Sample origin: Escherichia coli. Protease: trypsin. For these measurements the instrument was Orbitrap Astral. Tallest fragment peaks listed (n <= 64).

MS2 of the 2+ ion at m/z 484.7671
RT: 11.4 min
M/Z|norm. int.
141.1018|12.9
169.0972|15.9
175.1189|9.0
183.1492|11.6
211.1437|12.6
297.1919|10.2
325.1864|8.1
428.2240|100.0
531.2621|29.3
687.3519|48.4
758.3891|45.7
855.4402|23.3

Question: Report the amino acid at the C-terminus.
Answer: R, arginine.

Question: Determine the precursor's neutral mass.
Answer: 967.520 Da. Working: subtract the proton mass 1.00728 from the m/z, then multiply by 2.

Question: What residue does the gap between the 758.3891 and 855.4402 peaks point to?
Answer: Observed 97.0511, residue mass 97.0528, matched to proline (P).

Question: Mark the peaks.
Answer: {"y1": 175.12, "y5": 531.26, "y7": 687.35, "y8": 758.39, "y9": 855.44, "y9²⁺": 428.22, "b2": 211.14, "a2": 183.15, "PA-CO internal": 141.10, "PA internal": 169.10, "PAGV internal": 325.19}

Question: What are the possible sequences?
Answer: {"IPAGVGNGQR": "99%"}

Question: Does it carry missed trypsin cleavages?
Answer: Missed cleavages: none.

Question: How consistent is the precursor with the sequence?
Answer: Error in ppm: -0.3 (calculated m/z 484.7672).

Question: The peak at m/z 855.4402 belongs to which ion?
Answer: m/z 855.4402 is assigned as y9, that is, the last 9 residues (PAGVGNGQR), charge 1+.

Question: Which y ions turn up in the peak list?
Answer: y1, y5, y7, y8 and y9.